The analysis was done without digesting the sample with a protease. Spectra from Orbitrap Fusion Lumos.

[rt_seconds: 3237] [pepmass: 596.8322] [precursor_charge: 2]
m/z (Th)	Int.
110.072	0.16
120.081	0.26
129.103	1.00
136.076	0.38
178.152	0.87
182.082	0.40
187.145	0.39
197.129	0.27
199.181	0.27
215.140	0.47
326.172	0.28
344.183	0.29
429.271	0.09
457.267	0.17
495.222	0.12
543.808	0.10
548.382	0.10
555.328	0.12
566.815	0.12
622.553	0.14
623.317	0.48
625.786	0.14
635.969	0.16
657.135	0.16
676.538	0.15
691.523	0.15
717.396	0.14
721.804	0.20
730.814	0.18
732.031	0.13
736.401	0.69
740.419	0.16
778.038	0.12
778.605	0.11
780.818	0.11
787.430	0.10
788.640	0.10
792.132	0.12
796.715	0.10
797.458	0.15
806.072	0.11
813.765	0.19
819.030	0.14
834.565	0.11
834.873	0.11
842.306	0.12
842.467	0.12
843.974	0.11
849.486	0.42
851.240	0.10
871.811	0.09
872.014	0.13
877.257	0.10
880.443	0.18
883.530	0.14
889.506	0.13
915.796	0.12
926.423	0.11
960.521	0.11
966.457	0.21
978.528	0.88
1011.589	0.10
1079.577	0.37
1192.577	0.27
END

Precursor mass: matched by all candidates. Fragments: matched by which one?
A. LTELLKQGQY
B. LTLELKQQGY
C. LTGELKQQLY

A.

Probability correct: 0.99
What each peak is:
182.08  y1
495.22  y4
623.32  y5
736.40  y6
849.49  y7
978.53  y8
1079.58  y9
215.14  b2
344.18  b3
457.27  b4
883.53  b8
1011.59  b9
960.52  y8-H2O
197.13  b2-H2O
326.17  b3-H2O
187.15  a2
429.27  a4
136.08  imm. Y